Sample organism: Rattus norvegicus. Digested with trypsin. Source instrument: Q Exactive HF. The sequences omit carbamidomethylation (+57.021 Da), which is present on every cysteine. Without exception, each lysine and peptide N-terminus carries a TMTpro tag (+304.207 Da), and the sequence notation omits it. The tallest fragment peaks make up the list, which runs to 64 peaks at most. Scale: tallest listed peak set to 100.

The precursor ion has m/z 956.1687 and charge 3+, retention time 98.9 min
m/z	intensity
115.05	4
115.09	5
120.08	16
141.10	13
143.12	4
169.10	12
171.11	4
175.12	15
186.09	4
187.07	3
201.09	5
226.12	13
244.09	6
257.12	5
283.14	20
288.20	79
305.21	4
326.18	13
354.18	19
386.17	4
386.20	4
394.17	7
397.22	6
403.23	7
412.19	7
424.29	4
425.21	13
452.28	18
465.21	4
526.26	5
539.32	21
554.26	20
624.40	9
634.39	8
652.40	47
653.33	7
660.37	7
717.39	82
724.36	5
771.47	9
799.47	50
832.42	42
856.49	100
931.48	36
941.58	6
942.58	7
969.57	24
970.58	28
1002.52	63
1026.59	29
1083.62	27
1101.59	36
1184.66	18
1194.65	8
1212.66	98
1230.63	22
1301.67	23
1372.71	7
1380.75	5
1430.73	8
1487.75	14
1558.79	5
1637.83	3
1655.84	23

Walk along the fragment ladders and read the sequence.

The precursor is at m/z 956.1687, its charge is 3+, and its neutral mass is 2865.484 Da.

Beginning at water plus a proton (19.018), read the y ions from the C-terminus:
y1 175.12: +156.10 = R
y2 288.20: +113.08 = L/I
y3 403.23: +115.03 = D
y ion 660.37: +257.14 = a gap, perhaps R + T
y ion 717.39: +57.02 = G
y ion 832.42: +115.03 = D
y ion 931.48: +99.06 = V
y ion 1002.52: +71.04 = A
y ion 1101.59: +99.07 = V
y ion 1230.63: +129.04 = E
y ion 1301.67: +71.04 = A
y ion 1372.71: +71.04 = A
Spacing between the final y ion and MH+: 1493.78 = an unread stretch

b series (read from the N-terminus; start 1.007, a proton):
b1 452.28: +451.27 = F with the terminal +304.21
b2 539.32: +87.04 = S
b3 652.40: +113.08 = L/I
b4 799.47: +147.07 = F
b5 856.49: +57.02 = G
b6 969.57: +113.08 = L/I
b7 1026.59: +57.02 = G
b8 1083.62: +57.03 = G
b9 1212.66: +129.04 = E
b11 1380.75: +168.09 = a gap, perhaps A + P

Between the cleavages of b 1380.75 and y 1372.71, by the precursor mass: 114.04 = maybe N, or G + G

That gives FSLFGLGGE<168.09><114.04>AAEVAVDG<257.14>DLR; these steps do not settle the rest. L is written for L/I.

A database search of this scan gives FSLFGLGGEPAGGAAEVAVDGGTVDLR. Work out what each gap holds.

168.09: PA, 168.090 by calculation
114.04: GG, 114.043 by calculation
257.14: GTV, 257.138 by calculation
Whole peptide: calculated 2865.483 Da, measured 2865.484.

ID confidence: 0.99
Assigned peaks: internal GG = 115.05, imm(F) = 120.08, internal PA-CO = 141.10, internal GL-CO = 143.12, internal PA = 169.10, internal GL = 171.11, y1 = 175.12, internal AGG = 186.09, internal GE = 187.07, internal AE = 201.09, internal PAG = 226.12, internal GGE = 244.09, internal AGGA = 257.12, internal PAGG = 283.14, y2 = 288.20, cleaved tag = 305.21, internal PAGGA = 354.18, y3-NH3 = 386.20, y3 = 403.23, a1 = 424.29, internal PAGGAA = 425.21, b1 = 452.28, b2 = 539.32, a3 = 624.40, b3-H2O = 634.39, b3 = 652.40, y6 = 660.37, y7 = 717.39, a4 = 771.47, b4 = 799.47, y8 = 832.42, b5 = 856.49, y9 = 931.48, a6 = 941.58, b6 = 969.57, b6 13C = 970.58, y10 = 1002.52, b7 = 1026.59, b8 = 1083.62, y11 = 1101.59, a9 = 1184.66, b9-H2O = 1194.65, b9 = 1212.66, y12 = 1230.63, y13 = 1301.67, y14 = 1372.71, b11 = 1380.75